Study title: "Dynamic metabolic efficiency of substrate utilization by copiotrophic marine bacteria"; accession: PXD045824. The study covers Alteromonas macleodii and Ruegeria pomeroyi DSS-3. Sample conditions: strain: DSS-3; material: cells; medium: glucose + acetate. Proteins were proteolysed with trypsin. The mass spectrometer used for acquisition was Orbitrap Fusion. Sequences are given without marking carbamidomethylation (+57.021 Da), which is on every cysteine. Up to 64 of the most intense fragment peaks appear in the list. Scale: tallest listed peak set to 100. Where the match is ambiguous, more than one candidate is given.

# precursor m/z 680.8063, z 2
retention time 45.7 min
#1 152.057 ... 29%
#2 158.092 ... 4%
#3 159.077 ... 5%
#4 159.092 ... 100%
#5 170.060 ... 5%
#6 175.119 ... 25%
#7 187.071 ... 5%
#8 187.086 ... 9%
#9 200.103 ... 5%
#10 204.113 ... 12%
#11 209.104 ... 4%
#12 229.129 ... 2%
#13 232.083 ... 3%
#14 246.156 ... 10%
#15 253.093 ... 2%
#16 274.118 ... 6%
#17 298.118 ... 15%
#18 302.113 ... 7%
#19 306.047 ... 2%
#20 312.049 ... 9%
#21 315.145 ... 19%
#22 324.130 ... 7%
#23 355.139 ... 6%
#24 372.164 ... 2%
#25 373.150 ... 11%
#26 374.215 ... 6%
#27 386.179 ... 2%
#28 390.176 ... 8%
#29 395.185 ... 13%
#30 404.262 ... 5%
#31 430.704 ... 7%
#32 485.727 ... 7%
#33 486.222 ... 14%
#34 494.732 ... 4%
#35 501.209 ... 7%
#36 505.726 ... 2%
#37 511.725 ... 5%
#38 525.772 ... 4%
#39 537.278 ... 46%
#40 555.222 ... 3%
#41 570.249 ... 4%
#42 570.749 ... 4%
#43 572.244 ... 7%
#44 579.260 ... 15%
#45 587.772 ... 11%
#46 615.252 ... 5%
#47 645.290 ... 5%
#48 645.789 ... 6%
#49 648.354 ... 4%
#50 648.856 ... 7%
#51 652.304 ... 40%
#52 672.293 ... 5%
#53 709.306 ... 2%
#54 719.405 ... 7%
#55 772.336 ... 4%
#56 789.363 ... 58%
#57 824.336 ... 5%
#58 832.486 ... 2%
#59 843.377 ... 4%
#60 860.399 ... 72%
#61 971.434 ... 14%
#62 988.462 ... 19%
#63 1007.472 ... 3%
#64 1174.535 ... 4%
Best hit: ADWQAHDYQAR
How sure: high
Modifications: none | Precursor error: +1.8 ppm | Cleavages seen: 10 of 10 | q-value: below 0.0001 | Source protein: Oxidoreductase probably involved in sulfite reduction (SPO2636, Q5LQ60) | Residues: 122-132 | Organism: Ruegeria pomeroyi
Fragment matches: 158.09 y(1)-NH3, 159.08 a(2), 159.09 immonium W, 175.12 y(1), 187.07 b(2), 200.10 QA internal, 209.10 AH internal, 229.13 y(2)-NH3, 246.16 y(2), 253.09 HD internal, 274.12 DW-CO internal, 302.11 DW internal, 315.15 WQ internal, 324.13 AHD internal, 355.14 b(3)-H2O, 373.15 b(3), 374.22 y(3), 386.18 y(6)-H2O^2, 395.19 y(6)^2, 430.70 y(7)^2, 485.73 y(8)-H2O^2, 486.22 y(8)-NH3^2, 494.73 y(8)^2, 501.21 b(4), 537.28 y(4), 555.22 b(5)-NH3, 572.24 b(5), 579.26 y(9)-NH3^2, 587.77 y(9)^2, 645.29 y(10)^2, 645.79 y(10)^2 13C, 652.30 y(5), 672.29 precursor-NH3^2, 709.31 b(6), 772.34 y(6)-NH3, 789.36 y(6), 824.34 b(7), 843.38 y(7)-NH3, 860.40 y(7), 971.43 y(8)-NH3, 988.46 y(8), 1174.54 y(9)